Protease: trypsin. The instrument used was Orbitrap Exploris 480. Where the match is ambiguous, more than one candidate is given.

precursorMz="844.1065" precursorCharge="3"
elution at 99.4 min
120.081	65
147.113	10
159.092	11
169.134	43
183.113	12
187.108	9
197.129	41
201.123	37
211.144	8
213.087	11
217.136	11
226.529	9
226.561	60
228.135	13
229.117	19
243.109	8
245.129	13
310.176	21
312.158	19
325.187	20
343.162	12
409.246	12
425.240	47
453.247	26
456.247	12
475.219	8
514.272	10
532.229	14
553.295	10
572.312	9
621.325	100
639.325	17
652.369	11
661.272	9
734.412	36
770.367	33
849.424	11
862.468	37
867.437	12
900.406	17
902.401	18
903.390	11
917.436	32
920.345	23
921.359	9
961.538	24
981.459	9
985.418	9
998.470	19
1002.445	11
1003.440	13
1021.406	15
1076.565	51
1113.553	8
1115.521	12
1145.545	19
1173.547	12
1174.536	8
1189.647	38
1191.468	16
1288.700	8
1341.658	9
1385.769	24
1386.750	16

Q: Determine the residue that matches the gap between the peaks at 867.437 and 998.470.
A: A gap of 131.033 fits methionine (M), residue mass 131.040.

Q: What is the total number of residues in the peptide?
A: It contains 21 residues.

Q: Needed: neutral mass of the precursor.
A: It is 2529.298 Da, since (m/z − 1.00728) × 3 gives that value.

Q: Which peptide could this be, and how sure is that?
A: EVPLNQWMFPVIDVQLPDVYK
Probability: 0.99

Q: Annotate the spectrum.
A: 120.081 imm(F), 147.113 y1, 159.092 imm(W), 169.134 internal VP-CO, 197.129 internal VP, 201.123 a2, 211.144 internal PL, 213.087 internal PD, 228.135 internal LN, 229.117 b2, 243.109 internal NQ, 245.129 internal FP, 310.176 y2, 312.158 internal PDV, 325.187 internal PLN, 343.162 internal DVQ, 409.246 y3, 425.240 internal PVID, 453.247 internal PLNQ, 456.247 internal IDVQ, 475.219 internal PDVY, 553.295 b5, 621.325 y5, 639.325 internal PLNQW, 652.369 internal PVIDVQ, 734.412 y6, 770.367 internal PLNQWM, 849.424 b7-H2O, 862.468 y7, 867.437 b7, 961.538 y8, 981.459 b8-NH3, 998.470 b8, 1076.565 y9, 1145.545 b9, 1189.647 y10, 1288.700 y11, 1341.658 b11, 1385.769 y12
Likely interfering peptide: M[Oxidation]LNVGDWDAIIIGLTGSDEPQGGR (3+), giving 514.272 y5, 902.401 y9, 1003.440 y10, 1173.547 y12